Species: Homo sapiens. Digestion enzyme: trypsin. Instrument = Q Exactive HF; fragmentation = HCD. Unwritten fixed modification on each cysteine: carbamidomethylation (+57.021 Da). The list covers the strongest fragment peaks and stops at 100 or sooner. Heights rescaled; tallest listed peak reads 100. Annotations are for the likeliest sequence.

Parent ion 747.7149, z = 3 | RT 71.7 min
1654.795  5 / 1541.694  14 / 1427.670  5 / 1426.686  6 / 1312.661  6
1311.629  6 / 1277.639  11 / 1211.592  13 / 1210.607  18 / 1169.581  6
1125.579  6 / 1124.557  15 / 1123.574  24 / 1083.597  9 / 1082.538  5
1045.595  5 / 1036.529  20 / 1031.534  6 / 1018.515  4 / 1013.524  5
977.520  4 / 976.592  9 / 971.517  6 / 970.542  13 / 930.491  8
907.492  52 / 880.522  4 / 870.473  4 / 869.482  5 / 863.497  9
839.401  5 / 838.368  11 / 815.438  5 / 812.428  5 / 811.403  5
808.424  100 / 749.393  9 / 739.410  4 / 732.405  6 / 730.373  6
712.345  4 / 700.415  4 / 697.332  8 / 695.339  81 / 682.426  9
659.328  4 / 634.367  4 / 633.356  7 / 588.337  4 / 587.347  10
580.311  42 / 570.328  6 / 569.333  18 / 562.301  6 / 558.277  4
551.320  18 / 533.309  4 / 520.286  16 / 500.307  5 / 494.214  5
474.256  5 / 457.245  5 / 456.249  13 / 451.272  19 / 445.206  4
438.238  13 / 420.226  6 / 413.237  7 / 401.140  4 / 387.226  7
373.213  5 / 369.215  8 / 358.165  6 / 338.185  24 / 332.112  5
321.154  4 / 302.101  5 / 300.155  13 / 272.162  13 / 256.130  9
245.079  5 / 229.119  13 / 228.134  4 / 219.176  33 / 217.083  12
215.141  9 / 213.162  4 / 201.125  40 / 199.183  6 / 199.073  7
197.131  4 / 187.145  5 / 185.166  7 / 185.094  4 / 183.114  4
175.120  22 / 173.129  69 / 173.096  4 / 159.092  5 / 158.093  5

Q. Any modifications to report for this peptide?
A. None.

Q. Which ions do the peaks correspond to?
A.
  175.120 y1 +R
  338.185 y2 +Y
  451.272 y3 +L
  580.311 y4 +E
  695.339 y5 +D
  808.424 y6 +L
  907.492 y7 +V
  1036.529 y8 +E
  1123.574 y9 +S
  1210.607 y10 +S
  1311.629 y11 +T
  1426.686 y12 +D
  1541.694 y13 +D
  1654.795 y14 +I
  201.125 b2 +SI
  272.162 b3 +A
  373.213 b4 +T
  474.256 b5 +T
  587.347 b6 +L
  700.415 b7 +I
  815.438 b8 +D
  930.491 b9 +D
  1031.534 b10 +T
  158.093 y1-NH3
  321.154 y2-NH3
  562.301 y4-H2O
  1018.515 y8-H2O
  183.114 b2-H2O
  456.249 b5-H2O
  569.333 b6-H2O
  682.426 b7-H2O
  1013.524 b10-H2O
  173.129 a2
  185.166 int. VL-CO
  187.145 int. TL-CO
  197.131 int. TL-H2O
  199.073 int. DT-H2O
  213.162 int. VL
  215.141 int. TL
  217.083 int. DT
  229.119 int. ID
  245.079 int. DE
  332.112 int. DDT
  358.165 int. LDE
  387.226 int. IATT

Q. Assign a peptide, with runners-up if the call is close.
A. SIATTLIDDTSSEVLDELYR
ID confidence: 99%

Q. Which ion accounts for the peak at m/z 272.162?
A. The m/z 272.162 peak is b3, meaning the first 3 residues (SIA), charge 1+.

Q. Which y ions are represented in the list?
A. y1, y2, y3, y4, y5, y6, y7, y8, y9, y10, y11, y12, y13 and y14.

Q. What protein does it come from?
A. Tumor necrosis factor alpha-induced protein 8 (TNFAIP8, O95379), residues 37 to 56.